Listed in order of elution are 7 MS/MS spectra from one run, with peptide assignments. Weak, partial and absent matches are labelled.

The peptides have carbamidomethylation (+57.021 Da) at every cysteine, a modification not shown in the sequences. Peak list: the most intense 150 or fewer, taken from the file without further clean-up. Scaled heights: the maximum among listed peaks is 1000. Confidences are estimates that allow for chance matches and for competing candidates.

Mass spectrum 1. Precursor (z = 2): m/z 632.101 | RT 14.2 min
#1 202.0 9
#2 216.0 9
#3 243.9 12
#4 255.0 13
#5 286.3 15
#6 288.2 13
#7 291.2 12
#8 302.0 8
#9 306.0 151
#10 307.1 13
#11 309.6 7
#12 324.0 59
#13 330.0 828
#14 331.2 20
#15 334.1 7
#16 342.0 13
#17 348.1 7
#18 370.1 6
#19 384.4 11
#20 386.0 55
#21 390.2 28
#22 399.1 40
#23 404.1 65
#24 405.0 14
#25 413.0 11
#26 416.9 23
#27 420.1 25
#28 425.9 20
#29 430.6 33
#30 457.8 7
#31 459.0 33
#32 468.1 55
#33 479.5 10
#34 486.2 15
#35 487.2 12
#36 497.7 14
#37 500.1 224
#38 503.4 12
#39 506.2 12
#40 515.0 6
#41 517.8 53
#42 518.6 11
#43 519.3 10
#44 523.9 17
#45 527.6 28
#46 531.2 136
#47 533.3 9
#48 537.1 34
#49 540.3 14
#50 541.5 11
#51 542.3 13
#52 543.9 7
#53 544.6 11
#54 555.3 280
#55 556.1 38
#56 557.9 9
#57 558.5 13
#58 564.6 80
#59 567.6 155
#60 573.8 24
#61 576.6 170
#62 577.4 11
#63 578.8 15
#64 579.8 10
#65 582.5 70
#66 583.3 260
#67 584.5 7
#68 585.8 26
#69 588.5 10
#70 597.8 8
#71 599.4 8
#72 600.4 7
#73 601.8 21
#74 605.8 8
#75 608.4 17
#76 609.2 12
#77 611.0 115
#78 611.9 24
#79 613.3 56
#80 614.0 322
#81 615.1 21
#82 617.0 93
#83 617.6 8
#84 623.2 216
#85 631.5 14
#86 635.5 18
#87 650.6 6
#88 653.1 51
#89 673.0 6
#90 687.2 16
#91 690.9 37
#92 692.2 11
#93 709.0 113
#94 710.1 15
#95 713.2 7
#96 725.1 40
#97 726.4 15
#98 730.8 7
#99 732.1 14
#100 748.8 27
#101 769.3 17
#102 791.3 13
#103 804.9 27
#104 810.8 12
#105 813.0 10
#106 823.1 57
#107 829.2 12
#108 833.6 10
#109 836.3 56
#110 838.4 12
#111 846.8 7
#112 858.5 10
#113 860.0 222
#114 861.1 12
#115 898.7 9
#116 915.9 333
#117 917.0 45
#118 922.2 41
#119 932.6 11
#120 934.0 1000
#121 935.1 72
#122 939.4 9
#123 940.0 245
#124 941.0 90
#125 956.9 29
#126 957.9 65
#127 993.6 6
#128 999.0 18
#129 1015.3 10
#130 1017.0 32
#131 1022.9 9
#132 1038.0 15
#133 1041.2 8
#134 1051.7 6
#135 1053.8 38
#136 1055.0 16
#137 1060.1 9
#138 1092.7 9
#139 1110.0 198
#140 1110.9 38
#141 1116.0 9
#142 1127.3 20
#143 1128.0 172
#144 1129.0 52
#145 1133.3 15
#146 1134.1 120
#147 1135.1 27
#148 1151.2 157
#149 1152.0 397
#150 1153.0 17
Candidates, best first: unassigned

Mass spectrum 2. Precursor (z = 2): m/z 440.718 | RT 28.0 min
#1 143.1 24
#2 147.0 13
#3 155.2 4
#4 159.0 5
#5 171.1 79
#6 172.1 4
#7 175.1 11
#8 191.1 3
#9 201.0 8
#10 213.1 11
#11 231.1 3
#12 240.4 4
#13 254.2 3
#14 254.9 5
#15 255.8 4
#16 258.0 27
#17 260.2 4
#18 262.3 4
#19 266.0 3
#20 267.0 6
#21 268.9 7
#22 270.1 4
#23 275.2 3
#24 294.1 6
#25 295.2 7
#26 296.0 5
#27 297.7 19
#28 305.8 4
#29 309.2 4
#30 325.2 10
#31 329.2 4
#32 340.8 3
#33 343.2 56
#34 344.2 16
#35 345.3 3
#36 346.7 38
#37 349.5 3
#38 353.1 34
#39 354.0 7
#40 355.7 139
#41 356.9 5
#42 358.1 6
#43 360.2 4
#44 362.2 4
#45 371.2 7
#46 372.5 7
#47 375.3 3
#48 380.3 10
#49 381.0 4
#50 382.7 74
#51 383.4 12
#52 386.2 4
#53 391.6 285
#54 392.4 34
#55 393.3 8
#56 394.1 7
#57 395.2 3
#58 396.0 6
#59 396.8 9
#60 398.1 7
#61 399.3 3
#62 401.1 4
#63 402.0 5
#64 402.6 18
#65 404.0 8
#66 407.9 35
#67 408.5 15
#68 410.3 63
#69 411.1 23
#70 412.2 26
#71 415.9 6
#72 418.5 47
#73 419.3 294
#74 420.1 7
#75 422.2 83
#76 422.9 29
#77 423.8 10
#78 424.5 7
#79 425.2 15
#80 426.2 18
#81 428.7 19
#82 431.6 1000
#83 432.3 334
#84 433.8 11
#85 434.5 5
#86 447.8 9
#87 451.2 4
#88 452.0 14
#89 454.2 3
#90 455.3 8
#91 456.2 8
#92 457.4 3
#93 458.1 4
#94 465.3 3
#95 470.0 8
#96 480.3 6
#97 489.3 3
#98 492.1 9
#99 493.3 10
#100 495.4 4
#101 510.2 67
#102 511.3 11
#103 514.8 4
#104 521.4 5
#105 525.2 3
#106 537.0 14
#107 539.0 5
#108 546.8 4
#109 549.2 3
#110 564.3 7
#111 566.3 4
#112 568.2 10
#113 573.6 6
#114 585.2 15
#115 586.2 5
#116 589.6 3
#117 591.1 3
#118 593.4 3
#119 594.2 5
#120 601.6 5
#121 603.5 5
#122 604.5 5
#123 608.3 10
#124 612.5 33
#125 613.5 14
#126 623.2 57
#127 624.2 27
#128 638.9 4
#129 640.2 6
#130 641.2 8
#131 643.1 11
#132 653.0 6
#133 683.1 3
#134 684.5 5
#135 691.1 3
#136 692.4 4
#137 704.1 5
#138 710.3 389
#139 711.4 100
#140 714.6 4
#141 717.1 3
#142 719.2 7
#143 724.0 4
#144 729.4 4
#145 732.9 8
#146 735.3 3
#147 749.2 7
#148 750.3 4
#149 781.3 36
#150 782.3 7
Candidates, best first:
- VASLS[+79.9663]PAR | fairly high
Modifications: phosphorylation on S5; Calculated mass: 879.4215 Da; Order not fixed by the main ion series: L4-S5, P6-R8
Annotated peaks:
343.2,y3
623.2,y5
710.3,y6
355.7,y6++
781.3,y7
171.1,b2
258.0,b3
412.2,y4-H3PO4
353.1,b4-H2O
143.1,a2
431.6,p-H2O++
354.0,b4-H2O isotope
624.2,y5 isotope
711.4,y6 isotope
782.3,y7 isotope

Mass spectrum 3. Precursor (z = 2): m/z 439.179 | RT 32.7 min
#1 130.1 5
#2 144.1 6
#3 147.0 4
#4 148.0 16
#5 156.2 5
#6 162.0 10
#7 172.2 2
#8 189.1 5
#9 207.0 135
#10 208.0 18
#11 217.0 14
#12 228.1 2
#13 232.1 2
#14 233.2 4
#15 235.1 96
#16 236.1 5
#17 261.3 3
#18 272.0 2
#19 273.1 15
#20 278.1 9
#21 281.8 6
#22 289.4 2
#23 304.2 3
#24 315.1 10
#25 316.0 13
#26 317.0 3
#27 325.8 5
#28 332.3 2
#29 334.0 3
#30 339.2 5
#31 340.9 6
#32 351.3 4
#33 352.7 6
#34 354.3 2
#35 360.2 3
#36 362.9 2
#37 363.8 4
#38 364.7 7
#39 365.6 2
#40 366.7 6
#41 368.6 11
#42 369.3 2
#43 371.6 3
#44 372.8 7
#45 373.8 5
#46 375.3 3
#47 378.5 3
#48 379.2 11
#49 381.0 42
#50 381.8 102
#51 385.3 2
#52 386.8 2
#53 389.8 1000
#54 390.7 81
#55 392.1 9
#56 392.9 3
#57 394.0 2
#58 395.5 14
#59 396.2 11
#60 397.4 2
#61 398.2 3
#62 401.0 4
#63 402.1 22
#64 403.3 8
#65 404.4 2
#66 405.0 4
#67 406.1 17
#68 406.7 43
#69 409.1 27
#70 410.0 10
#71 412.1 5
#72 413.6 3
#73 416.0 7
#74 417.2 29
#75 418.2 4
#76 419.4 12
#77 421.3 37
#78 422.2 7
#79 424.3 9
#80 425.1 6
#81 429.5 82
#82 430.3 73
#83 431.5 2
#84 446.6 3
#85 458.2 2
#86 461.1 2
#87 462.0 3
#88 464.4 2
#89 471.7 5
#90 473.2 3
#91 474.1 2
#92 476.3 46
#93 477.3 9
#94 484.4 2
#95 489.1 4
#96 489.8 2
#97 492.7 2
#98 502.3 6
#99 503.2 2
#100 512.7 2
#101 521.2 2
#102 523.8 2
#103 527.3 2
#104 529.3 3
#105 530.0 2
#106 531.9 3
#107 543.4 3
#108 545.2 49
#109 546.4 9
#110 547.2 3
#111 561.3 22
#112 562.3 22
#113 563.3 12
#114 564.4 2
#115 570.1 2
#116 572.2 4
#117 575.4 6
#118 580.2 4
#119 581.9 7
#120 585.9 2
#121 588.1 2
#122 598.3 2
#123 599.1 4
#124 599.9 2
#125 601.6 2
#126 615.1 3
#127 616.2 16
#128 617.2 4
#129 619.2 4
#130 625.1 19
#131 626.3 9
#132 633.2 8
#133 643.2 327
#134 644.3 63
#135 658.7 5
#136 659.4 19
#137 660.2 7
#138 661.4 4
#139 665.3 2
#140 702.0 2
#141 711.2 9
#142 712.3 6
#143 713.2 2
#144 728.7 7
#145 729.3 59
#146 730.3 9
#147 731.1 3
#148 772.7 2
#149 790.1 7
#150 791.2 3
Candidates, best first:
- SFS[+79.9663]PTMK | medium
Annotated peaks:
476.3,y4
643.2,y5
235.1,b2
402.1,b3
545.2,y5-H3PO4
207.0,a2
389.8,p-H3PO4++
403.3,b3 isotope
477.3,y4 isotope
546.4,y5-H3PO4 isotope
644.3,y5 isotope

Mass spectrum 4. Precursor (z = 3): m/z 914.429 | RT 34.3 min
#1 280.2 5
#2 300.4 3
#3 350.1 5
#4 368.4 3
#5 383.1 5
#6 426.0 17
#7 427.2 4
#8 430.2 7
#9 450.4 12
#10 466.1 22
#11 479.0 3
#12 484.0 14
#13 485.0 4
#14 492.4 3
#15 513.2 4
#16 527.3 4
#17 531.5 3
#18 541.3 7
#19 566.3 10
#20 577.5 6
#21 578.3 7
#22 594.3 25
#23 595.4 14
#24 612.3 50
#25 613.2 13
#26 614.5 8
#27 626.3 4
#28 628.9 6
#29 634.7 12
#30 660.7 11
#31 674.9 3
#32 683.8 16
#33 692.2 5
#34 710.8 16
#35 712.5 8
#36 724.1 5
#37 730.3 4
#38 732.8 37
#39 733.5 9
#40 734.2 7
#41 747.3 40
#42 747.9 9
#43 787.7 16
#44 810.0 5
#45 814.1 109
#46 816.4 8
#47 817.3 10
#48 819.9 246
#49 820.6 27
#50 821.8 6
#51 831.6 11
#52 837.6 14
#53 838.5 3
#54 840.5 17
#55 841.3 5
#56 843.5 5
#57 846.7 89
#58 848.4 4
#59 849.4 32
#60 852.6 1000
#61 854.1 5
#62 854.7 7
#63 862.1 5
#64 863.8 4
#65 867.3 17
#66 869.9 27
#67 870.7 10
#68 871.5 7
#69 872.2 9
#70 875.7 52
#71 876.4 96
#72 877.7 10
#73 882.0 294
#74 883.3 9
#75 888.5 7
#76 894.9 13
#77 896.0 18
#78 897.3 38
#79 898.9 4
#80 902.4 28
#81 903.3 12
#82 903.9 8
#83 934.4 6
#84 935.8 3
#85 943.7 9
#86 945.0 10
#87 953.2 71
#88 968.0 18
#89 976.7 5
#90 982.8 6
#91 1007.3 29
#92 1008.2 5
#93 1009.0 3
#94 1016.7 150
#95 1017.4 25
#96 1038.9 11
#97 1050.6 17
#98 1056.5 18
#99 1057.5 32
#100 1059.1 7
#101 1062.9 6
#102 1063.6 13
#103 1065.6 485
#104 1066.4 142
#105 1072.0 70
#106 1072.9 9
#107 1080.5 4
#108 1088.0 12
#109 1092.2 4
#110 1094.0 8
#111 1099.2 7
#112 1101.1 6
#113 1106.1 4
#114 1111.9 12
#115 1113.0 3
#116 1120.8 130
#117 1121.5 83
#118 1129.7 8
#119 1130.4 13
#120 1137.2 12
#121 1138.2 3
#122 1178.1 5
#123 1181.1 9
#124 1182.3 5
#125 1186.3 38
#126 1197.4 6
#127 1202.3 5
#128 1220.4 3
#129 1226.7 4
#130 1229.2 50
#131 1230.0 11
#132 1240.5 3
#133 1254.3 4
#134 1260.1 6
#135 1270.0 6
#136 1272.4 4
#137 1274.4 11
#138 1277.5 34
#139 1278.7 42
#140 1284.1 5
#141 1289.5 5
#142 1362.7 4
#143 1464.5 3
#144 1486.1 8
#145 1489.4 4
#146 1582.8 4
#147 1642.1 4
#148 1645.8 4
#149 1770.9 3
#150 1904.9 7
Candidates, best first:
- VSPSIQPQPQSQPTS[+79.9663]LSRNTSVS[+79.9663]R | very low
- VSPSIQPQPQSQPTS[+79.9663]LSRNTS[+79.9663]VSR | very low
- VSPSIQPQPQSQPTS[+79.9663]LS[+79.9663]RNTSVSR | very low
- VSPSIQPQPQSQPTS[+79.9663]LSRNT[+79.9663]SVSR | very low
Too few site-determining ions to place the modification firmly.
Annotated peaks for the first candidate:
732.8,y12++
953.2,y16++
1017.4,y17++
1065.6,y18++
1186.3,y20++
852.6,y22+++
1277.5,b12
1016.7,y18-H3PO4++
814.1,y21-H2O+++
1229.2,y22-H3PO4++
846.7,y22-H2O+++
466.1,b5-H2O
594.3,b6-H2O
1121.5,a11
819.9,y22-H3PO4+++ or y21+++
1120.8,y19-H2O++ or y19-NH3++
882.0,p-H3PO4+++

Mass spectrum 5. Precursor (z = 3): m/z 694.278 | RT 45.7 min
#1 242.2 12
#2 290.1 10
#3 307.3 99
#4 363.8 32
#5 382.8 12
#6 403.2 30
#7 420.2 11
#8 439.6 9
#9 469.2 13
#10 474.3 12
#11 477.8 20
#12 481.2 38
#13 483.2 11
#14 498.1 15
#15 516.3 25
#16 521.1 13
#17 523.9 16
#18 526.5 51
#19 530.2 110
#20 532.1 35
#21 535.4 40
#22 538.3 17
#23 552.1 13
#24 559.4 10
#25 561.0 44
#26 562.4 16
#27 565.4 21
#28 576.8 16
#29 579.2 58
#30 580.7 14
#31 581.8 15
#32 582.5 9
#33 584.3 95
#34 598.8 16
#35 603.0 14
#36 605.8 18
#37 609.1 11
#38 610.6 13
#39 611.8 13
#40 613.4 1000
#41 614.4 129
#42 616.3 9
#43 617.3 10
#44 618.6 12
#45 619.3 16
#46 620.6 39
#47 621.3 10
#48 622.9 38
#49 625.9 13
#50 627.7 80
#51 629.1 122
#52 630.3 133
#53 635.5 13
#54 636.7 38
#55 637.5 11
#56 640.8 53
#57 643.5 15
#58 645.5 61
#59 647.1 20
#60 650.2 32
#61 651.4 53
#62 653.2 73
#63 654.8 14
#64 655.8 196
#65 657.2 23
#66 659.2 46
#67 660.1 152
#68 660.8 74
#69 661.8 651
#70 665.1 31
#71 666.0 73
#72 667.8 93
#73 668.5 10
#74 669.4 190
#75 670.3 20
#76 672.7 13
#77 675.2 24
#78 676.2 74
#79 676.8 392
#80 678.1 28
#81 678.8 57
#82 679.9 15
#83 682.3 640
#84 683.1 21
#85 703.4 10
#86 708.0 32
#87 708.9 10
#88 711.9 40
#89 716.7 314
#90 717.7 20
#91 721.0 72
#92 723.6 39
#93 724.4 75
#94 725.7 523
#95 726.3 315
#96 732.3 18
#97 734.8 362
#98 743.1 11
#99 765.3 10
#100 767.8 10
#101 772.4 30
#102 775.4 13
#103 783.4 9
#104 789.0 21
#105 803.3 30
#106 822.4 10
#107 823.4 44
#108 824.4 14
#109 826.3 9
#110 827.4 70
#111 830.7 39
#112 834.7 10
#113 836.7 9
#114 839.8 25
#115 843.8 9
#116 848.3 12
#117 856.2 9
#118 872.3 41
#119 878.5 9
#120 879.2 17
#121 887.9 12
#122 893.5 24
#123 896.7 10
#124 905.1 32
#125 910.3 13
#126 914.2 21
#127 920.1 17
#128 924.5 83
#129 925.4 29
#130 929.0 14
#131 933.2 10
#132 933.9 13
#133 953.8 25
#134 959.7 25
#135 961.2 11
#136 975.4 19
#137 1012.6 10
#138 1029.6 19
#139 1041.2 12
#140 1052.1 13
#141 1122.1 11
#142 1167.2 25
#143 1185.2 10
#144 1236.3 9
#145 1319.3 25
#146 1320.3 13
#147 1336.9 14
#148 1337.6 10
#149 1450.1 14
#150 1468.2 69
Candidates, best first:
- S[+79.9663]QSS[+79.9663]HSYDDSTLPLIDR | very low
- S[+79.9663]QS[+79.9663]SHSYDDSTLPLIDR | very low
- S[+79.9663]QSSHS[+79.9663]YDDSTLPLIDR | very low
Too few site-determining ions to place the modification firmly.
Annotated peaks for the first candidate:
403.2,y3
516.3,y4
613.4,y5
307.3,y5++
726.3,y6
363.8,y6++
827.4,y7
893.5,y15++
1167.2,b9
584.3,b9++
627.7,b10++
734.8,b12++
839.8,b14++
532.1,b4-H2O
676.2,b6-H3PO4
477.8,b8-H3PO4++
535.4,b9-H3PO4++
629.1,b11-H3PO4++
669.4,b11-H2O++
725.7,b12-H2O++
905.1,b16-H3PO4++
661.8,p-H3PO4+++
614.4,y5 isotope

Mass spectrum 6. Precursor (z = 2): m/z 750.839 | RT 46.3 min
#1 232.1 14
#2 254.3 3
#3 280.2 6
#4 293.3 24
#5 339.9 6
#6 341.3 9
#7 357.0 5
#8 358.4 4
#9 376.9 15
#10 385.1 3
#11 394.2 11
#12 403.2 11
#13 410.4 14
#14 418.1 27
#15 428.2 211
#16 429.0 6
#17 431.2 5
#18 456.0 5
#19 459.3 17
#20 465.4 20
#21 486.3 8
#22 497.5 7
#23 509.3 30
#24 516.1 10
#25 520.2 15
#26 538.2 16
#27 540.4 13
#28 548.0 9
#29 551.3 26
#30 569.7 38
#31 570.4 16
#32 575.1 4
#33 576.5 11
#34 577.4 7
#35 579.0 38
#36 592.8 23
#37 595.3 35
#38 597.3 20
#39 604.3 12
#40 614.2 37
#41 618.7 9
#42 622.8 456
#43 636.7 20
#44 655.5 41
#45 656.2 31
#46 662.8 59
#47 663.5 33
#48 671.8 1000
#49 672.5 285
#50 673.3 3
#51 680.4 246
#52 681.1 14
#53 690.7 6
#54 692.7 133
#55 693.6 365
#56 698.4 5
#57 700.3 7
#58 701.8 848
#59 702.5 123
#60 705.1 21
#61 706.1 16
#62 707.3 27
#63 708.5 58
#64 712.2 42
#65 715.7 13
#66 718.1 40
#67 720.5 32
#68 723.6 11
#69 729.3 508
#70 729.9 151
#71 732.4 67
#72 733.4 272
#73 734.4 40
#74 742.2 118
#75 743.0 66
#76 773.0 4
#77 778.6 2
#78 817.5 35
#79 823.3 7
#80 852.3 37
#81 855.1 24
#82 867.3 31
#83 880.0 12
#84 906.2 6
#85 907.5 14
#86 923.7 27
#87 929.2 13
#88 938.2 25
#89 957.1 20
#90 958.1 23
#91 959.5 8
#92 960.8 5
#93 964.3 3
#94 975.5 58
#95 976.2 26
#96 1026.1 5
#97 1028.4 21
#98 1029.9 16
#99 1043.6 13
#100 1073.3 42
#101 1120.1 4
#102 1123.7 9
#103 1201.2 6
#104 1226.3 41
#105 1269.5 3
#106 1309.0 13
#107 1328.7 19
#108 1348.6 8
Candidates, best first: no reliable match

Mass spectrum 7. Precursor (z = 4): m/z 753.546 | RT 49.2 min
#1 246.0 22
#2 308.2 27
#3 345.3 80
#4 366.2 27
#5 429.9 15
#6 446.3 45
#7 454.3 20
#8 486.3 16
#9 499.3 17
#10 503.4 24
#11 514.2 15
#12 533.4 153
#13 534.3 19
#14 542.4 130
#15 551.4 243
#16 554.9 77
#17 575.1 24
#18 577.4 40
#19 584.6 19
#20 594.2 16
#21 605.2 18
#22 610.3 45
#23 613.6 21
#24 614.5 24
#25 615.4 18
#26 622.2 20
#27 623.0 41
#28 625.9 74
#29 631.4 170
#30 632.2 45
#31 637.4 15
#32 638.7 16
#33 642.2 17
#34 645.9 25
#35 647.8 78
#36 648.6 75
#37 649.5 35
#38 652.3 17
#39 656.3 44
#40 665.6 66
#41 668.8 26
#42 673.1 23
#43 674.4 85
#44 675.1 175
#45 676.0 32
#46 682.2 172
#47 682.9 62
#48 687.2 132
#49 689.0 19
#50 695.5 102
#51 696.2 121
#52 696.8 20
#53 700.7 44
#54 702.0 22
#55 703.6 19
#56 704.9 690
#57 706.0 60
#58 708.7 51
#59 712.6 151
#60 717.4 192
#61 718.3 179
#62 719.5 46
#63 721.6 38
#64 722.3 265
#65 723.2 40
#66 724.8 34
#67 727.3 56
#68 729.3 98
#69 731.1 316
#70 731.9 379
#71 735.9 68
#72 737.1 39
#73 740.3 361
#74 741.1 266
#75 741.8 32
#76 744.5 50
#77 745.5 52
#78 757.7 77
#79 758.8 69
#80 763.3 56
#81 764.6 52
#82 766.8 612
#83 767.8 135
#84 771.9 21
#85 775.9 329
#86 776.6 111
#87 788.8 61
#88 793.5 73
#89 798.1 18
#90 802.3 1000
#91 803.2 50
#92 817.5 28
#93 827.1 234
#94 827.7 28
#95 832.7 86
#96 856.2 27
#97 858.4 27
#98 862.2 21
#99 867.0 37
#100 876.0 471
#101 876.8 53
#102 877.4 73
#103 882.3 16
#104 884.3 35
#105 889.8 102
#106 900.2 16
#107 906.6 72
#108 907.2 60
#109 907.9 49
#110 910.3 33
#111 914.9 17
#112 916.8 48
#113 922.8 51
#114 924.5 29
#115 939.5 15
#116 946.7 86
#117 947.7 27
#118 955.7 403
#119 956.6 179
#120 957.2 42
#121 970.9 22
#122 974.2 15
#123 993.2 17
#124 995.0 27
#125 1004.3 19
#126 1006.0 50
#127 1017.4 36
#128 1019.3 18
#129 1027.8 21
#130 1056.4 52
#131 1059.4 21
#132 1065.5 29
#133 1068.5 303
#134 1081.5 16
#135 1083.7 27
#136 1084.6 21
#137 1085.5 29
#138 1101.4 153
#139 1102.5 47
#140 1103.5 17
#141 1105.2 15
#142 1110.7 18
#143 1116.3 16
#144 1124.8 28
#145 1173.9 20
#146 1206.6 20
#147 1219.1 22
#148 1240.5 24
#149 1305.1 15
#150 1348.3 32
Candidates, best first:
- ATDS[+79.9663]HSDS[+79.9663]EEELAAFCPQLDDSTVAR | very low
- ATDSHS[+79.9663]DS[+79.9663]EEELAAFCPQLDDSTVAR | very low
- AT[+79.9663]DSHSDS[+79.9663]EEELAAFCPQLDDSTVAR | very low
- ATDS[+79.9663]HS[+79.9663]DSEEELAAFCPQLDDSTVAR | very low
Too few site-determining ions to place the modification firmly.
Annotated peaks for the first candidate:
246.0,y2
446.3,y4
533.4,y5
763.3,y7
1101.4,y10
551.4,y10++
631.4,y11++
704.9,y12++
740.3,y13++
775.9,y14++
832.7,y15++
1219.1,b10
1348.3,b11
675.1,b11++
731.1,b12++
766.8,b13++
802.3,b14++
876.0,b15++
955.7,b16++
1068.5,b18++
696.2,b7-H3PO4
682.2,b12-H3PO4++
827.1,b15-H3PO4++
946.7,b16-H2O++
729.3,p-H3PO4++++
534.3,y5 isotope
1102.5,y10 isotope

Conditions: This sample is of Mus musculus origin. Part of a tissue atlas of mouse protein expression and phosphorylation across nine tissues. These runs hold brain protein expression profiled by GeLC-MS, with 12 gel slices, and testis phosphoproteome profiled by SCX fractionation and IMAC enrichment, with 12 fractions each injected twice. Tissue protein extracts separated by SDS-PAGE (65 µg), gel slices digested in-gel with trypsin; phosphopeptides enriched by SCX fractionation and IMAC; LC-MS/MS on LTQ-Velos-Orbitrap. Conditions of this sample: run type: fraction series; material: testis; extract: phosphopeptides, SCX-IMAC enrichment; fraction: 4. Peptides were generated by digestion with trypsin. These are CID spectra. Low-resolution MS/MS; allow 0.5 m/z on fragment masses.